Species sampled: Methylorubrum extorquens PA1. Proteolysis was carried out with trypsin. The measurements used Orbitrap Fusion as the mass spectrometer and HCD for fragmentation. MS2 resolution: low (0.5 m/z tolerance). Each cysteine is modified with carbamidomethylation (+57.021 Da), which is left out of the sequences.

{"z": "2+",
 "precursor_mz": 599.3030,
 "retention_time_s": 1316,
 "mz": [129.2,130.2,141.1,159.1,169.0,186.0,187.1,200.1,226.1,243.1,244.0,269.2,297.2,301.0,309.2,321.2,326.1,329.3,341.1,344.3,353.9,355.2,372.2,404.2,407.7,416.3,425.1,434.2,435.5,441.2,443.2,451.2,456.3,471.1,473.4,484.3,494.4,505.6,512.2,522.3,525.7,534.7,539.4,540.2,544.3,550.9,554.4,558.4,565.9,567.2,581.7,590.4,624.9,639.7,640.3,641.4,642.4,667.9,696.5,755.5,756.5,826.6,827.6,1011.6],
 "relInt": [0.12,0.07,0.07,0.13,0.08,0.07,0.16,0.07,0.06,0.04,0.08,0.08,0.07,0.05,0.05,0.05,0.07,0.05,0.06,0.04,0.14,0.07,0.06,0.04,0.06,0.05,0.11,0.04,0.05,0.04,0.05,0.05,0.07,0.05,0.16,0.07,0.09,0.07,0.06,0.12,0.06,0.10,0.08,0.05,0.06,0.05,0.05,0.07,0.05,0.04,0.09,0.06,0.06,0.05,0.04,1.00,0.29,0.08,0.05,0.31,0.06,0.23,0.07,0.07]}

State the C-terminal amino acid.
Arginine, written R.

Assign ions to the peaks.
416.3 y4, 473.4 y5, 544.3 y6, 641.4 y7, 755.5 y8, 826.6 y9, 1011.6 y12, 187.1 b2, 244.0 b3, 301.0 b4, 372.2 b5, 443.2 b6, 456.3 y5-NH3, 169.0 b2-H2O, 226.1 b3-H2O, 425.1 b6-H2O, 539.4 b7-H2O, 159.1 a2, 344.3 a5, 642.4 y7 isotope, 756.5 y8 isotope, 827.6 y9 isotope

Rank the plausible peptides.
1. GEGGAANPAGGAIR	0.99